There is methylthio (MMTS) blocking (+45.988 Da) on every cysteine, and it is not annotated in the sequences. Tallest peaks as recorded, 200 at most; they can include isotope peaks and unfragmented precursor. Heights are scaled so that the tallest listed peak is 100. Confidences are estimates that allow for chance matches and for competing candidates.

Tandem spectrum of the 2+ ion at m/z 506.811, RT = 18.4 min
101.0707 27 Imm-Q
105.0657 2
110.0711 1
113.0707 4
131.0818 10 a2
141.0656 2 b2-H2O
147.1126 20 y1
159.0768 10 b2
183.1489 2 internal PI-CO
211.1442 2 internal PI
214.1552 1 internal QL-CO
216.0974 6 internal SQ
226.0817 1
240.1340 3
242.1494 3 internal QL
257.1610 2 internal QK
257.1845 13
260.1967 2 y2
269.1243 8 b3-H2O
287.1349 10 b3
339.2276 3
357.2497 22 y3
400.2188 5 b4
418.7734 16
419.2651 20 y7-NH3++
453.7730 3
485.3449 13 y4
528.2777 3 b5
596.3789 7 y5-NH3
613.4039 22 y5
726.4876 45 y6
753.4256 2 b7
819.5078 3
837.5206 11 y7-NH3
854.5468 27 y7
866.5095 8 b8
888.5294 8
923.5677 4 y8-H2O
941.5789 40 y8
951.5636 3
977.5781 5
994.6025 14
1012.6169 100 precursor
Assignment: ASQLQKPIK (near certain, 99%)
Modifications: none
Chemical formula: C45H81N13O13
Theoretical neutral mass: 1011.6077 Da
Bonds covered: 8 of 8
Neutral mass: 1011.607 Da
Stretches of unproven order: none

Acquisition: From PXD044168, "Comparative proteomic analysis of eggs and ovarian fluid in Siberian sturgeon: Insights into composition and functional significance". Source organism: Acipenser baerii. Digested with trypsin. Instrument for these spectra: Orbitrap Exploris 480.